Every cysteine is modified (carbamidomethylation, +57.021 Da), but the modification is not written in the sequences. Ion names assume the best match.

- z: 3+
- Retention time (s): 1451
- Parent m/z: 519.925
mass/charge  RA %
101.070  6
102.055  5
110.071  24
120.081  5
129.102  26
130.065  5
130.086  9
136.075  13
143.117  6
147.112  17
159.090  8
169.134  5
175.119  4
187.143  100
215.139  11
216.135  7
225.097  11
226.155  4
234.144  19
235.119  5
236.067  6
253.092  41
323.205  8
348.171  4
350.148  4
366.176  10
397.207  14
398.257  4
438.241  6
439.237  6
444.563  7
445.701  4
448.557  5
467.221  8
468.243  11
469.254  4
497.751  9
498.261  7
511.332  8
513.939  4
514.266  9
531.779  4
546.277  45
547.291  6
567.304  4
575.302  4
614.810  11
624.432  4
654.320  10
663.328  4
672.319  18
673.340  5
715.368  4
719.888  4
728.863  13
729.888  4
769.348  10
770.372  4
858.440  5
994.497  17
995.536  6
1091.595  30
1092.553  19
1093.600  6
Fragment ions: 110.071 imm. H | 129.102 y1-18 | 130.086 y1-17 | 136.075 imm. Y | 147.112 y1 | 159.090 imm. W | 187.143 a2 | 215.139 b2 | 216.135 y2-18 | 225.097 int(DH-28) | 226.155 int(PK) | 234.144 y2 | 235.119 int(HP) | 253.092 int(DH) | 323.205 int(PPK) | 366.176 int(LDH) | 397.207 y3 | 467.221 b4 | 468.243 y4 | 497.751 y8^2 | 546.277 y9^2 | 614.810 y10^2 | 654.320 y5 | 672.319 y11^2 | 728.863 y12^2 | 769.348 y6 | 994.497 y8
Best hit: TLDHPPKDWAYSK - confident, 99%
PTMs: none | Theoretical neutral mass: 1556.7623 Da | Intensity explained: 68% | Backbone bonds with an ion: 11 of 12 | Stretches of unproven order: P6-K7

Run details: The material is from Homo sapiens. For these spectra the fragmentation method was HCD.